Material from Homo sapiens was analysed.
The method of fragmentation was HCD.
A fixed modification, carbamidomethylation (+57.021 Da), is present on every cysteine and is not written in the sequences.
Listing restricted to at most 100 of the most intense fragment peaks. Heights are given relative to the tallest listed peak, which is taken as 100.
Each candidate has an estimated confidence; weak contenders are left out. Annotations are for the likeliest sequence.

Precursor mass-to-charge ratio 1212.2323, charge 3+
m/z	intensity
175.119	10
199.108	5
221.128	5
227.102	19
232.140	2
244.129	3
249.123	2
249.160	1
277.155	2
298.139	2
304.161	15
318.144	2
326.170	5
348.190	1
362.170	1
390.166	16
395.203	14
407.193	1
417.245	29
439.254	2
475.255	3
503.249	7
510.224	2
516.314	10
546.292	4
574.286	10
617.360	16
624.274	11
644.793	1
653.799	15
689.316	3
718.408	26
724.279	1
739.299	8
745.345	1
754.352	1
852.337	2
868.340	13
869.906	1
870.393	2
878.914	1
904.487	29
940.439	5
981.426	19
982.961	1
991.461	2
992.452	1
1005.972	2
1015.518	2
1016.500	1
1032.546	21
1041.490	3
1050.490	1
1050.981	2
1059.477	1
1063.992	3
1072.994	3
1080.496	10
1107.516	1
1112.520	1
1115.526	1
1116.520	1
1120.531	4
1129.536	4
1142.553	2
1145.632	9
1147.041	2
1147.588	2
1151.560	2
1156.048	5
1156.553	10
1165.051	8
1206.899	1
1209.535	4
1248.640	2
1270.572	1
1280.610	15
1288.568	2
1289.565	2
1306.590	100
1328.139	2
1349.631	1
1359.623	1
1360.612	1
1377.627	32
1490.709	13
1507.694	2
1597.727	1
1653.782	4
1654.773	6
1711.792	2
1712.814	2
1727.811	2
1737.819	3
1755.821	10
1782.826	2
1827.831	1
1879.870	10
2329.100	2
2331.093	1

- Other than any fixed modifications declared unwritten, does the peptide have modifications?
  Yes - carbamylation on the N-terminus.

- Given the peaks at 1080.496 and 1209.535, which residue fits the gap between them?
  The gap equals 129.039 and corresponds to glutamate (E), which has a residue mass of 129.043.

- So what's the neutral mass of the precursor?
  Result 3633.675 Da; calc: (m/z − 1.00728) × 3.

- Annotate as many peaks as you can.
  175.119 → y1
199.108 → int. TP
221.128 → int. TF-28
227.102 → int. PE
232.140 → y2
244.129 → int. AAT
249.123 → int. TF
249.160 → int. YL-28
277.155 → int. YL
298.139 → int. APE
326.170 → int. PEV
348.190 → int. YLA
390.166 → int. PEY
395.203 → y3
439.254 → int. PEVL
503.249 → int. PEYL
510.224 → y4
574.286 → int. PEYLA
624.274 → y5
644.793 → y11-18^2
653.799 → y11^2
689.316 → y12^2
739.299 → y6
868.340 → y7
940.439 → y16^2
981.426 → y8
991.461 → b18^2
1063.992 → b19-18^2
1072.994 → b19^2
1080.496 → y9
1120.531 → b20-18^2
1129.536 → b20^2
1156.048 → b21-18^2
1156.553 → b21-18^2 M+1
1165.051 → b21^2
1209.535 → y10
1288.568 → y11-18
1289.565 → y11-17
1306.590 → y11
1359.623 → y12-18
1360.612 → y12-17
1377.627 → y12
1490.709 → y13
1597.727 → b14
1653.782 → y14
1654.773 → b15
1727.811 → a16
1755.821 → b16
1782.826 → y15
1879.870 → y16
2329.100 → b21

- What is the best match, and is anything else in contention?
  (carb)-KEGITDAATMKTFCGTPEYLAPEVLEDNDYGR (fairly high, 95%)

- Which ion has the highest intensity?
  The annotation at m/z 1306.590 is y11, which stands for the last 11 residues (PEVLEDNDYGR), charge 1+.

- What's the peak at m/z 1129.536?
  The peak at m/z 1129.536 belongs to b20^2, i.e. the first 20 residues (KEGITDAATMKTFCGTPEYL), charge 2+.